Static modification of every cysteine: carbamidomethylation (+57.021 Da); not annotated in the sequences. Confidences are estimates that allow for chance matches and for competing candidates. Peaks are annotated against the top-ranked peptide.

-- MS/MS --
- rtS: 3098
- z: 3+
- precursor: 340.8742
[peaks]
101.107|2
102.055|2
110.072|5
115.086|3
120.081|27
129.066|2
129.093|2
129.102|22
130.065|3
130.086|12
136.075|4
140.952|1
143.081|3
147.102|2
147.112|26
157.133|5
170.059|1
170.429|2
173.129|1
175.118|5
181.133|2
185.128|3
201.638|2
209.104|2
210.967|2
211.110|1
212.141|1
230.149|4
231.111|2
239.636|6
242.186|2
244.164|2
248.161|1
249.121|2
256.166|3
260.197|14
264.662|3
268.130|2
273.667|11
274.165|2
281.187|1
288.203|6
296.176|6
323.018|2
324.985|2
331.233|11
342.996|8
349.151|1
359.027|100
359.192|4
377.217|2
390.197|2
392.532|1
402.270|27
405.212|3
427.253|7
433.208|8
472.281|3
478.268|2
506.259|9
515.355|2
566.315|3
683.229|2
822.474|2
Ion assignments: 147.112 y1 +K, 260.197 y2 +L, 331.233 y3 +A, 402.270 y4 +A, 201.638 y4++, 515.355 y5 +L, 230.149 b2 +TK, 359.192 b3 +E, 506.259 b4 +F, 129.102 y1-H2O, 130.086 y1-NH3, 242.186 y2-H2O, 212.141 b2-H2O, 478.268 a4, 256.166 LAA internal, 405.212 KEF internal, 101.107 imm K, 102.055 imm E, 120.081 imm F
Shortlist:
#1 TKEFLAALK	near certain
Modifications: none | Calculated monoisotopic mass: 1019.6015 Da | Mass error: -0.7 ppm | Intensity explained: 43% | Cleavages seen: 7 of 8 | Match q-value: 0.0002 | Precursor neutral mass: 1019.601 Da | Stretches of unproven order: T1-K2

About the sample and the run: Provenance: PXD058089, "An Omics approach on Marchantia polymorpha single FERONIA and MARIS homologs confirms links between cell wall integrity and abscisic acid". Sample source (organism): Marchantia polymorpha. Sample conditions: run type: fraction series; material: thallus with rhizoids; pooled conditions: Tak-1, Tak-2, Mpfer-1, Mpmri-1; extract: strong cation exchange fractionation; fraction: SCX fraction 8. For digestion, trypsin was used. MS instrument: Q Exactive Plus | fragmentation: HCD.